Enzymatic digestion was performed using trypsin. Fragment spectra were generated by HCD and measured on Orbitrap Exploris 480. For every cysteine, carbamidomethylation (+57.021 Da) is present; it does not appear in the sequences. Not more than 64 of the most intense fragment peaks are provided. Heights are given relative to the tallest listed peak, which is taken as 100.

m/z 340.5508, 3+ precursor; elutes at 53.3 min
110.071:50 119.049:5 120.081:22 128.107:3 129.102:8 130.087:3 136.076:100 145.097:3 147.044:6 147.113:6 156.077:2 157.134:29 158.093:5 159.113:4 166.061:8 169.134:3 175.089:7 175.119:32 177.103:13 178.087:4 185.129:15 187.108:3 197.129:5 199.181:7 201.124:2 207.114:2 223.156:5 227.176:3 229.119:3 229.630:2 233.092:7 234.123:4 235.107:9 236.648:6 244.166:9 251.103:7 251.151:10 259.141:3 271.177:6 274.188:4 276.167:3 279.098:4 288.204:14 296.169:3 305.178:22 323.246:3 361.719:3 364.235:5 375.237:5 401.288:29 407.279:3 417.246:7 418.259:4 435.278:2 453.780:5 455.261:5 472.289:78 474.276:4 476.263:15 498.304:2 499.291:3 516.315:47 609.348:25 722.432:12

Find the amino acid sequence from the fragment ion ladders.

The precursor at m/z 340.5508, charge 3+, has a neutral mass of 1018.631 Da.

y ions in order from the C-terminus, measured from water plus a proton (19.018):
y1 175.119: +156.101 = R
y2 276.167: +101.048 = T
y3 375.237: +99.070 = V
y4 472.289: +97.052 = P
y5 609.348: +137.059 = H
y6 722.432: +113.084 = L/I
From the last y ion up to MH+: 297.21 = an unassigned stretch

Putting the steps together: {297.21}LHPVTR. This is not a full sequence. Read L as L or I.

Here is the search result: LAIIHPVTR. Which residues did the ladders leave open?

297.21 Da is LAI, whose residues add up to 297.205.
Whole peptide: calculated 1018.629 Da, measured 1018.631.

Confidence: almost certain, 99%
Fragment annotation:
175.119  y1
276.167  y2
375.237  y3
472.289  y4
236.648  y4^2
609.348  y5
305.178  y5^2
722.432  y6
361.719  y6^2
418.259  y7^2
453.780  y8^2
185.129  b2
158.093  y1-NH3
259.141  y2-NH3
455.261  y4-NH3
296.169  y5-H2O^2
157.134  a2
169.134  int. PV-CO
197.129  int. PV
199.181  int. II-CO
201.124  int. VT
223.156  int. IH-CO
227.176  int. II
251.151  int. IH
364.235  int. IIH
110.071  imm. H